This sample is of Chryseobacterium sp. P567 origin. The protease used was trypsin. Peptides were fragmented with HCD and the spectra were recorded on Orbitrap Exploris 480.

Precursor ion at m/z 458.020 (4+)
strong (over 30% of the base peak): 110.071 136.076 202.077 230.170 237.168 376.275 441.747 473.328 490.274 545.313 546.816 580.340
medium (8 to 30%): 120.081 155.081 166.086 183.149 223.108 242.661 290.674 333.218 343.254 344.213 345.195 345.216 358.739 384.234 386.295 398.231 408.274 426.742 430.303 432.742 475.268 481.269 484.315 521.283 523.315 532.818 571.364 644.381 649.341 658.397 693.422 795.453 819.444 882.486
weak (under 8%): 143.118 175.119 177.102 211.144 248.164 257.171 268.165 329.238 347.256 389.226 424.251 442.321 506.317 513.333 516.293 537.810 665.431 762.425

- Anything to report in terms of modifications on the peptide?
  Yes. What should be reported: a TMT 6/10/11-plex tag on the N-terminus and a TMT 6/10/11-plex tag on K12.

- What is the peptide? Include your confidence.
  (+229.16)-VLESHSPIYTPK(+229.16)
Assignment confidence: firm, 99%
Lower-ranked matches: none found

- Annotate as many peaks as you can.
    376.275 y1 +K(+229.16)
  473.328 y2 +P
  237.168 y2^2
  329.238 b1 +(+229.16)-V
  442.321 b2 +L
  571.364 b3 +E
  658.397 b4 +S
  795.453 b5 +H
  398.231 b5^2
  882.486 b6 +S
  441.747 b6^2
  490.274 b7^2 +P
  546.816 b8^2 +I
  389.226 b5-H2O^2
  432.742 b6-H2O^2
  481.269 b7-H2O^2
  537.810 b8-H2O^2
  183.149 int. PI-CO
  211.144 int. PI
  110.071 Imm-H
  136.076 Imm-Y
  230.170 tag ion